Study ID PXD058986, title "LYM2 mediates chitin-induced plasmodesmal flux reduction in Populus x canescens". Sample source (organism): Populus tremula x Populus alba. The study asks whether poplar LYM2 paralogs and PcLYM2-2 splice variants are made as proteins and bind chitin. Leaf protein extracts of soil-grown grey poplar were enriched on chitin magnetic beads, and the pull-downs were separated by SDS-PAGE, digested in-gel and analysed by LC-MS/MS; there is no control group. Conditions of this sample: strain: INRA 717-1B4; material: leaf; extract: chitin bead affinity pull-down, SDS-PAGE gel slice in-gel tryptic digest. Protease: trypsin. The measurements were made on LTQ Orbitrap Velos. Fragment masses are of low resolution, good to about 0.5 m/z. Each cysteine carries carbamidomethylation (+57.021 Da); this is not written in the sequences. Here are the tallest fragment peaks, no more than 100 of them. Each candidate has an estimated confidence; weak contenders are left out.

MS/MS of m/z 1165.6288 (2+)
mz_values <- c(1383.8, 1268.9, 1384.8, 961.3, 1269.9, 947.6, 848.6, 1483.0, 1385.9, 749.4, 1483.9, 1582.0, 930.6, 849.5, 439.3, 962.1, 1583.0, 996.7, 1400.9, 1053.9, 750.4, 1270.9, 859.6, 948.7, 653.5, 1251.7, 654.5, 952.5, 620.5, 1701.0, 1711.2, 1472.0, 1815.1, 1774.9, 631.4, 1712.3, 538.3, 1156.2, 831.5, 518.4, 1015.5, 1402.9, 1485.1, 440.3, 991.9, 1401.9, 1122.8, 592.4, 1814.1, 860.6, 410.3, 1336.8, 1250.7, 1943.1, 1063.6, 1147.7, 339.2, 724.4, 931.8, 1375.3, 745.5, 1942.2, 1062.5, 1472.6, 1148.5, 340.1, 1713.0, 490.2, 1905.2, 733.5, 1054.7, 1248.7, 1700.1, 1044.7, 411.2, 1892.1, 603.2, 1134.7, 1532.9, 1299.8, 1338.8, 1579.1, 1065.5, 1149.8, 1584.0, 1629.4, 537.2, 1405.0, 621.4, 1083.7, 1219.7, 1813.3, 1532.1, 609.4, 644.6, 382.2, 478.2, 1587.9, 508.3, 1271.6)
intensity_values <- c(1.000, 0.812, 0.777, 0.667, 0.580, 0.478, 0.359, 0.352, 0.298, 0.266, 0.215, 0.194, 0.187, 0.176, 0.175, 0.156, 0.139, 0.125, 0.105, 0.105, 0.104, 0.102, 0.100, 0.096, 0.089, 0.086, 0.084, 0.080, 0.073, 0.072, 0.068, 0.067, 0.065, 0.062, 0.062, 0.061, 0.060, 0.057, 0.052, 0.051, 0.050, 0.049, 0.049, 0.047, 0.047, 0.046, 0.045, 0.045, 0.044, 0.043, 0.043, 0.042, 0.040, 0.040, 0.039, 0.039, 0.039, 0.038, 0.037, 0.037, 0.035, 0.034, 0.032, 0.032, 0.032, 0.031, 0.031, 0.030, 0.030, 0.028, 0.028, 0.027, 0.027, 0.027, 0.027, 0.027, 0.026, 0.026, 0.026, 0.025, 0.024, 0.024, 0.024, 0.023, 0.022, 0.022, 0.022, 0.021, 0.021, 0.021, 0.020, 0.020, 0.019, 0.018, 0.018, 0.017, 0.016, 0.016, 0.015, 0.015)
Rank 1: [-17.0265]-QLNAPLEVVDPQIADIIELEK (99%)
Modified residues: cyclisation to pyroglutamate on the N-terminus
Elemental formula: C105H172N24O35
Theoretical neutral mass: 2329.2417 Da
Matched intensity: 72%
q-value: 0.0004
Observed mass: 2329.243 Da
Order not shown by the fragments: Q1-L2, P5-L6, P11-I13, D15-I16, L19-K21
Fragment matches: 1383.8 = y12+, 1268.9 = y11+, 1384.8 = y12+ isotope, 961.3 = y17++, 1269.9 = y11+ isotope, 947.6 = b9+, 848.6 = b8+, 1483.0 = y13+, 749.4 = b7+, 1483.9 = y13+ isotope, 1582.0 = y14+, 930.6 = y8+ or b9-NH3+, 849.5 = b8+ isotope, 1583.0 = y14+ isotope, 996.7 = y18++, 1400.9 = b13+, 1053.9 = y19++, 750.4 = b7+ isotope, 859.6 = y7+, 948.7 = b9+ isotope, 620.5 = b6+, 1472.0 = b14+, 631.4 = y5+, 831.5 = b8-NH3+, 518.4 = y4+, 1401.9 = b13+ isotope, 592.4 = a6+, 860.6 = y7+ isotope, 410.3 = b4+, 1250.7 = y11-H2O+, 1943.1 = b18+ isotope, 339.2 = b3+, 1942.2 = b18+, 1062.5 = b10+, 1700.1 = b16+, 621.4 = b6+ isotope